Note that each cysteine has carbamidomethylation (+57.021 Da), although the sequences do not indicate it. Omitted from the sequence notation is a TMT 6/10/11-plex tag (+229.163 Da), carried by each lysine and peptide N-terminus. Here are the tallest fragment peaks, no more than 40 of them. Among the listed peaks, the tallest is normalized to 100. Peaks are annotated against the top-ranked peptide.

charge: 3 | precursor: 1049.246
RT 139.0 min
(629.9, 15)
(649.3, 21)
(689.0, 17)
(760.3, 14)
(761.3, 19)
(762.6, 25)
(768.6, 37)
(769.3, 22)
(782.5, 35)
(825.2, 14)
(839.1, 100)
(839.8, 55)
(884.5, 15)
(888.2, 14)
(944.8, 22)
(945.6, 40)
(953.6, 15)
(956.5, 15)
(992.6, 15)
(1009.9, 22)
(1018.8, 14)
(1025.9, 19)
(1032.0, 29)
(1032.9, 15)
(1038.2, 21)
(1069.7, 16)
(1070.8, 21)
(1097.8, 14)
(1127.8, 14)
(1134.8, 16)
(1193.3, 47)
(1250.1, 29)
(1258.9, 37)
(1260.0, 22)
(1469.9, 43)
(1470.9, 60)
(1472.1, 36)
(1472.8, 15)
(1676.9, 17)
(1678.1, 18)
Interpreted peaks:
y10 2+	629.9
y4	649.3
y5	762.6
b5	769.3
b11 2+	782.5
b12 2+	839.1
b14 2+	944.8
b7	1069.7
y10	1258.9
y10 isotope	1260.0
y12	1469.9
b12	1676.9
b12 isotope	1678.1
Hits:
- LSEPINWHNGWLPNPQSALLTTAK	90%
Formula: C139[13C]8H227N35[15N]2O39; Intensity explained: 38%; Backbone bonds with an ion: 7 of 23; From protein: Aminoacyl-histidine dipeptidase (PAPYR_5756, A0ABQ8UM35); Residues: 469-492; Observed mass: 3144.716 Da; Order taken from the database: L1-I5, N6-W7, H8-W11, P13-N14, P15-L19, T21-K24

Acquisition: Source organism: Paratrimastix pyriformis. Sample details: material: cells; tmt channels: differential centrifugation subcellular fractions (LOPIT). The proteins were cleaved with trypsin. Precursors were fragmented using CID; instrument: Orbitrap Fusion. The fragment scans are low resolution (about ±0.5 m/z).